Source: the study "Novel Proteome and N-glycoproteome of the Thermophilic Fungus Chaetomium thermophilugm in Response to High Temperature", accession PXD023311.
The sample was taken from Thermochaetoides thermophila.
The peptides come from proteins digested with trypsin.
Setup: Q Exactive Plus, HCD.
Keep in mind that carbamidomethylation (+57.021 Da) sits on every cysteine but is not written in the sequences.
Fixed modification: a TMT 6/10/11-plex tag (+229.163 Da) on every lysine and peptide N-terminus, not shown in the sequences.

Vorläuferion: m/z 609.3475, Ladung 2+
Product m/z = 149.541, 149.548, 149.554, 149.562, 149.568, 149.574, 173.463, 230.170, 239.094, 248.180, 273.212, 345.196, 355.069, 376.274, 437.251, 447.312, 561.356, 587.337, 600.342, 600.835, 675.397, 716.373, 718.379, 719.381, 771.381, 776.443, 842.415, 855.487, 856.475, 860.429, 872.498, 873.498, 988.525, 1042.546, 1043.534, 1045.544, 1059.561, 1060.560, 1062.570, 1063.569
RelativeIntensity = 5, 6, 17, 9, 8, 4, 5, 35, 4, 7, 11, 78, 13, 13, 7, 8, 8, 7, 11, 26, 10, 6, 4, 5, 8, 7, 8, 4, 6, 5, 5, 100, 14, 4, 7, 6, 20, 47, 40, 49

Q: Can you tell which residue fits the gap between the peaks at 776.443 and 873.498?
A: The match is proline (P): gap 97.055, residue mass 97.053.

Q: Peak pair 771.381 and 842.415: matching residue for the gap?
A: The two peaks differ by 71.034; this matches alanine (A), residue mass 71.037.

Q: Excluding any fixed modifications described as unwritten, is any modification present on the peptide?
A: No, nothing to report.

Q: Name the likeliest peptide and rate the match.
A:
1) DPTNNAK: 99%

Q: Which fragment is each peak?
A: 376.274 y1, 447.312 y2, 561.356 y3, 675.397 y4, 776.443 y5, 873.498 y6, 437.251 y6++, 345.196 b1, 771.381 b5, 842.415 b6, 855.487 y6-H2O, 856.475 y6-NH3, 600.342 parent-H2O++, 600.835 parent-NH3++, 230.170 cleaved tag